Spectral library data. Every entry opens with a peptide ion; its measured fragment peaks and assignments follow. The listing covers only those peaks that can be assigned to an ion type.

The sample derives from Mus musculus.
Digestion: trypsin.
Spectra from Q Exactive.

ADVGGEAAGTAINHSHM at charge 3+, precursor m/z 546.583
1109.520 | 180 "y11"
1038.480 | 520 "y10"
1021.470 | 80 "y10-NH3"
967.441 | 980 "y9"
949.432 | 180 "y9-H2O"
910.421 | 200 "y8"
809.373 | 470 "y7"
738.336 | 350 "y6"
726.340 | 90 "y15 2+"
676.803 | 650 "y14 2+"
667.797 | 150 "b15-NH3 2+"
648.291 | 160 "y13 2+"
625.249 | 420 "y5"
619.785 | 90 "y12 2+"
555.262 | 370 "y11 2+"
519.745 | 290 "y10 2+"
511.206 | 210 "y4"
484.225 | 180 "y9 2+"
374.147 | 150 "y3"
343.161 | 120 "b4"
329.146 | 80 "int(DVGG)"
315.130 | 430 "int(GGEA)"
286.139 | 160 "b3"
258.108 | 280 "int(GEA)"
244.093 | 620 "int(GGE)"
201.087 | 180 "int(EA)"
187.071 | 1000 "b2"
159.077 | 510 "a2"
157.097 | 130 "int(VG)"
143.081 | 90 "int(AA)"
129.102 | 110 "int(VG-CO)"
115.087 | 130 "int(AA-CO)"
115.050 | 190 "int(GG)"
Match confidence: 0.99